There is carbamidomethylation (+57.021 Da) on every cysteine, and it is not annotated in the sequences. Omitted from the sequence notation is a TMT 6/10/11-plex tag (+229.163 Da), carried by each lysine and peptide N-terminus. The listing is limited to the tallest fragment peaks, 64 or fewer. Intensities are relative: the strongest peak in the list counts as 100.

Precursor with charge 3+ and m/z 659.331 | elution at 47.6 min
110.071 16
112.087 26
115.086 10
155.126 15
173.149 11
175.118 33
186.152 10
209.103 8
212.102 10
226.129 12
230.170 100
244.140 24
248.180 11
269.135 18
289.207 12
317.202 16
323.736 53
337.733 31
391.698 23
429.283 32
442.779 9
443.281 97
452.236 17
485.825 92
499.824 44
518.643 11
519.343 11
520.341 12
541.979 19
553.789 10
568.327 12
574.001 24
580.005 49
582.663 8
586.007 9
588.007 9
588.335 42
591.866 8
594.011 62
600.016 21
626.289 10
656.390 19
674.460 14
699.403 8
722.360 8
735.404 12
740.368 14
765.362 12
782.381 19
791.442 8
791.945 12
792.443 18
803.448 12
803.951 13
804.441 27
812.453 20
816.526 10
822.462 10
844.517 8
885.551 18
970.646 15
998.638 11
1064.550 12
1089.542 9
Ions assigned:
imm R-NH3 112.087
y1 175.118
intact tag 230.170
y2-H3PO4 244.140
a1 289.207
b1 317.202
b2 2+ 337.733
b4 2+ 443.281
b5 2+ 499.824
b7 2+ 591.866
b8 2+ 656.390
b2 674.460
b4 885.551
a5 970.646
b5 998.638
Possible identities:
  SKPNLPSES[+79.9663]RS[+79.9663]R, probability 0.80
  SKPNLPS[+79.9663]ESRS[+79.9663]R, probability 0.10
These differ only in where the modification sits.
Taxon: Homo sapiens

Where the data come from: The sample was obtained from Homo sapiens. Recorded for this sample: material: biliary tract cancer cells; strain: KKU-100; time: 15 min; extract: Fe(III)-IMAC phosphopeptide enrichment. Proteins were subjected to digestion with trypsin. Mass spectrometer used: Q Exactive.